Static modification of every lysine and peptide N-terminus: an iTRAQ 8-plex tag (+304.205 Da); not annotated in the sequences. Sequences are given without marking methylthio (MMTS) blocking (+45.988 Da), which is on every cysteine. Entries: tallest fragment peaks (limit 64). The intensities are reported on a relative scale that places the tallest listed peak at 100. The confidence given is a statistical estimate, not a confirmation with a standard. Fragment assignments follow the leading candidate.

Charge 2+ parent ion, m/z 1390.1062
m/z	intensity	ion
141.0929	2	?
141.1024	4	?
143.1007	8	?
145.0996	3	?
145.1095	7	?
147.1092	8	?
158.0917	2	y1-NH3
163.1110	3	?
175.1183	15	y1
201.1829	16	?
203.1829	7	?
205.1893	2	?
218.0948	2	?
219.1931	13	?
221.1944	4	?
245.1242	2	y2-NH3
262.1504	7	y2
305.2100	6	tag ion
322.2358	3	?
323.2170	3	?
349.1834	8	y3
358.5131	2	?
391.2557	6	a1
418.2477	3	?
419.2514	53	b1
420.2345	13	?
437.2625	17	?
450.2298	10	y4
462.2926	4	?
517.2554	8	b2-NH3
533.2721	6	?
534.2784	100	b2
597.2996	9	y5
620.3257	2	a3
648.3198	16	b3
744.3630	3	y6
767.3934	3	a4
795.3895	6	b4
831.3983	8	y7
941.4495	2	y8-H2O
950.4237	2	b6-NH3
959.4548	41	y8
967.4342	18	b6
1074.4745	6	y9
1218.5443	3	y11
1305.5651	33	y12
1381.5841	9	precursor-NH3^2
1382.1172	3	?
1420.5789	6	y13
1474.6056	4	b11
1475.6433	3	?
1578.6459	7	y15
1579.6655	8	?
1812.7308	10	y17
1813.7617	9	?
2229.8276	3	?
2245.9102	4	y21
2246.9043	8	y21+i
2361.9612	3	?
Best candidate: NN(deam)NFGDSFGTDSGSDQSFFTSSR (0.50); else N(deam)NNFGDSFGTDSGSDQSFFTSSR (0.45)
Neutral mass: 2778.198 Da

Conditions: The sample was prepared from Trichinella pseudospiralis. The sample: material: excretory-secretory products of muscle larvae; time: muscle larva stage; isolates mixed: USA, Australia, Russia (2 channels each). Peptides were generated by digestion with trypsin. Instrument | Q Exactive.